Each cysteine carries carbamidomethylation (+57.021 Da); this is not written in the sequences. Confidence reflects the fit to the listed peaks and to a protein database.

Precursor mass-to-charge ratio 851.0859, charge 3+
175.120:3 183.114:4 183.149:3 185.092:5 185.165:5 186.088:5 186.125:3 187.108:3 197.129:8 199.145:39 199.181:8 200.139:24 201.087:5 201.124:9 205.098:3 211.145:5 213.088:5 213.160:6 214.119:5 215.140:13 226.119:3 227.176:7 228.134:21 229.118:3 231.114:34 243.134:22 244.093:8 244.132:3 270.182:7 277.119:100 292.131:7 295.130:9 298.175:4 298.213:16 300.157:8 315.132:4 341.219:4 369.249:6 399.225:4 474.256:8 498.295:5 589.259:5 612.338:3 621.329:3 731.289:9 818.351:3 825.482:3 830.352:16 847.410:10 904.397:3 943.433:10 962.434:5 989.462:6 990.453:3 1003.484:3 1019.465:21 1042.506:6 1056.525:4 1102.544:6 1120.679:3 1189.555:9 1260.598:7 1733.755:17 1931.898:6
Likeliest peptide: VVVAENFDDIVNEEDKDVLIEF (0.90)
Formula: C114H175N25O41; Theoretical neutral mass: 2550.2377 Da; Bonds covered: 9 of 21; Protein match: Protein disulfide-isomerase A3 (Pdia3, P27773); Position in protein: 380-401; Measured neutral mass: 2550.236 Da; Peptide ends: one end was not made by the enzyme
Peak assignments:
199.145	b2
270.182	internal-VVA
277.119	y2-H2O
295.130	y2
298.213	b3
300.157	internal-VAE
315.132	internal-AEN
369.249	b4
399.225	internal-VVAE
498.295	b5
612.338	b6
989.462	b9
1102.544	b10
1931.898	b17

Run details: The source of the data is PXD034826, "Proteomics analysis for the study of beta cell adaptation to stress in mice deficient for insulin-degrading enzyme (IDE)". The sample material stems from Mus musculus. The sample: strain: NOD; material: pancreatic islets. Proteins were subjected to digestion with trypsin. MS/MS acquired on timsTOF. These are deconvoluted peaks, so an ion of higher charge, the precursor included, can appear at its 1+ m/z.